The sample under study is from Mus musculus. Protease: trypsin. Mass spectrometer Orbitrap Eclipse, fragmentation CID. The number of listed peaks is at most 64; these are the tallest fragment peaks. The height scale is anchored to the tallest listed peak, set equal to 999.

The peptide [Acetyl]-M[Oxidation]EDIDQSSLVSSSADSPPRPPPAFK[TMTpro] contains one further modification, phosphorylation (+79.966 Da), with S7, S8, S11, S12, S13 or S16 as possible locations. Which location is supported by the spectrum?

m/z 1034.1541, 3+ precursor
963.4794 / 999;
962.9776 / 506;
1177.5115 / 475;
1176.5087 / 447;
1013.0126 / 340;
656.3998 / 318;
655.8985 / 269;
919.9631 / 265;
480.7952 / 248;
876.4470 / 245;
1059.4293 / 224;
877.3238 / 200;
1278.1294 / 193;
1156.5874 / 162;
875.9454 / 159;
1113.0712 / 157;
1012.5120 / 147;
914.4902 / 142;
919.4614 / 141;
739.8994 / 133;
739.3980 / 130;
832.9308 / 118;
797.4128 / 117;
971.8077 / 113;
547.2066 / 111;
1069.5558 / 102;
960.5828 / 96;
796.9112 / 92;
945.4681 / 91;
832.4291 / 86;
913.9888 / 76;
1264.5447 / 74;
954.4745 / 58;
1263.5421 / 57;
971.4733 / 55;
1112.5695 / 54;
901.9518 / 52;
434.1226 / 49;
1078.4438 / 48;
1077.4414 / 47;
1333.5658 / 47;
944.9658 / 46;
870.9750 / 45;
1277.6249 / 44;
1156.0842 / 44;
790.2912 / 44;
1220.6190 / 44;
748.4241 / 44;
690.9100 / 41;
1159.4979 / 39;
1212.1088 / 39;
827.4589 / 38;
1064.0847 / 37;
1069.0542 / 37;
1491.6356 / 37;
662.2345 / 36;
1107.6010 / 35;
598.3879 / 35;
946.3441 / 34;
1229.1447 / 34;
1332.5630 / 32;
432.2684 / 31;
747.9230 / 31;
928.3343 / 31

The position is S16, as in [Acetyl]-M[Oxidation]EDIDQSSLVSSSADS[Phospho]PPRPPPAFK[TMTpro]. y10^2 at 739.3980, y11^2 at 796.9112 and y12^2 at 832.4291: consistent with S16, not with S13. Evidence: y10^2 at 739.3980, y11^2 at 796.9112 and y13^2 at 875.9454. Fits S16. Does not fit S12. The signal assigned to y10^2 at 739.3980, y13^2 at 875.9454 and y14^2 at 919.4614 is compatible with S16 and not with S11.

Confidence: 99%
Ions assigned:
y15^2 13C 963.4794
y15^2 962.9776
b10 13C 1177.5115
b10 1176.5087
y16^2 13C 1013.0126
y9^2 13C 656.3998
y9^2 655.8985
y14^2 13C 919.9631
y6^2 480.7952
y13^2 13C 876.4470
b9-H2O 1059.4293
b7 877.3238
y13^2 875.9454
y16^2 1012.5120
y15-H3PO4^2 13C 914.4902
y14^2 919.4614
y10^2 13C 739.8994
y10^2 739.3980
y12^2 13C 832.9308
y11^2 13C 797.4128
b4 547.2066
y6 960.5828
y11^2 796.9112
y12^2 832.4291
y15-H3PO4^2 913.9888
b11 13C 1264.5447
b11 1263.5421
y18^2 1112.5695
b3 434.1226
b9 13C 1078.4438
b9 1077.4414
b12-H2O 13C 1333.5658
y21^2 1277.6249
y19^2 1156.0842
b6 790.2912
y11-H3PO4^2 13C 748.4241
y17^2 1069.0542
b5 662.2345
y2 598.3879
b8-H2O 946.3441
b12-H2O 1332.5630
y5^2 432.2684
y11-H3PO4^2 747.9230